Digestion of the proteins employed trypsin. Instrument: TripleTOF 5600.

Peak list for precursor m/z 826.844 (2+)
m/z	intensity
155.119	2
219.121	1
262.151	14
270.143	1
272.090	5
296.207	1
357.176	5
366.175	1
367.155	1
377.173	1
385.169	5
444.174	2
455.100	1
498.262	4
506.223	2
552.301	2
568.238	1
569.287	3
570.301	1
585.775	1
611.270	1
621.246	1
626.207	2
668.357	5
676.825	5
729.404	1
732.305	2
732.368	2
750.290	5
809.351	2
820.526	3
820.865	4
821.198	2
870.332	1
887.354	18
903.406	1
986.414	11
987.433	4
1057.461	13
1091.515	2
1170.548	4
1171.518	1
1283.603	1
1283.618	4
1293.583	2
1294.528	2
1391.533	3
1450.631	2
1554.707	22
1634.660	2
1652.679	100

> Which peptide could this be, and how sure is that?
SDS(ph)LLAVHEDEDSR - almost certain

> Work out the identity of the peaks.
1652.679 (precursor+) | 887.354 (y7+) | 262.151 (y2+) | 1057.461 (y9+) | 986.414 (y8+) | 272.090 (b3-H3PO4+) | 385.169 (b4-H3PO4+) | 676.825 (y12-H3PO4++) | 668.357 (b7-H3PO4+) | 750.290 (y6+) | 1283.618 (y11+) | 498.262 (b5-H3PO4+) | 1170.548 (y10+) | 569.287 (b6-H3PO4+) | 1391.533 (b12+) | 506.223 (y4+) | 1293.583 (b12-H3PO4+) | 444.174 (y7++) | 1450.631 (y12+) | 870.332 (y7-NH3+) | 377.173 (y3+) | 621.246 (y5+) | 903.406 (b8+) | 366.175 (VHE internal) | 585.775 (y10++)

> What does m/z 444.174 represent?
mz=444.174; ion=y7++; description=the last 7 residues (HEDEDSR), charge 2+